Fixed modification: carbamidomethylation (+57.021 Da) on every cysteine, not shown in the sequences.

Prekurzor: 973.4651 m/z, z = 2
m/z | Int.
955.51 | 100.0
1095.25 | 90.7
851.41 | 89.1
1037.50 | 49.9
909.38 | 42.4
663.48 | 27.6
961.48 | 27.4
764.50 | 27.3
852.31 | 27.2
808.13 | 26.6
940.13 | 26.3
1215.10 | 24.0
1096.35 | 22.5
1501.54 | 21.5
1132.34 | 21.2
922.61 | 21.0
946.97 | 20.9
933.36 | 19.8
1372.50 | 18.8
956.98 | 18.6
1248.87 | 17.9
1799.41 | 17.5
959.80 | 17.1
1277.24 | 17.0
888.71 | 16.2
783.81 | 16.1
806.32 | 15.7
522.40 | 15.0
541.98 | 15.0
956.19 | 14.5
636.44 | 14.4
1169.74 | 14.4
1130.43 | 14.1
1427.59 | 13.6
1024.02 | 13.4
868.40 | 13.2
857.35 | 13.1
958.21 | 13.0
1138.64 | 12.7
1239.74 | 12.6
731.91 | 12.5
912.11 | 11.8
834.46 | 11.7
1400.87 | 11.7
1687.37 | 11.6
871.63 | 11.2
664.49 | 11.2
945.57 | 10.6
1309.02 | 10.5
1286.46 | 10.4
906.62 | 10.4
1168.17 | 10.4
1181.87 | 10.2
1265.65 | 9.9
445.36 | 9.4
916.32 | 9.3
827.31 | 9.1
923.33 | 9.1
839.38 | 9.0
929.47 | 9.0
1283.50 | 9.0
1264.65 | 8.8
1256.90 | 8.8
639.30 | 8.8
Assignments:
1095.25	b10
851.41	y7
1037.50	y9
909.38	b8
764.50	y6
852.31	y7 M+1
808.13	b7
1096.35	b10 M+1
1501.54	y13
922.61	y8
522.40	y4
636.44	y5
857.35	y15^2
1138.64	y10
445.36	b4
Sequence: [+27.9949]-FGLVTDFTDASQNDFLK
ID confidence: fairly high, 90%
Formula: C88H128N20O30
Share of listed intensity explained: 38%
Bonds covered: 9 of 16
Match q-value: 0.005
Residues the ladder does not order: F1-G2, L3-V4, T5-F7, D14-K17

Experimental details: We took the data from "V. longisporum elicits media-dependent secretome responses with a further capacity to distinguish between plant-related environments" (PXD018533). The sample under study is from Verticillium longisporum. Sample conditions: strain: Vl43; material: culture supernatant (exoproteome); medium: simulated xylem medium; time: 4 days in test medium after 4 days pre-culture. The proteins had been digested by trypsin. Measured on LTQ Orbitrap Velos (CID). Fragment masses are of low resolution, good to about 0.5 m/z.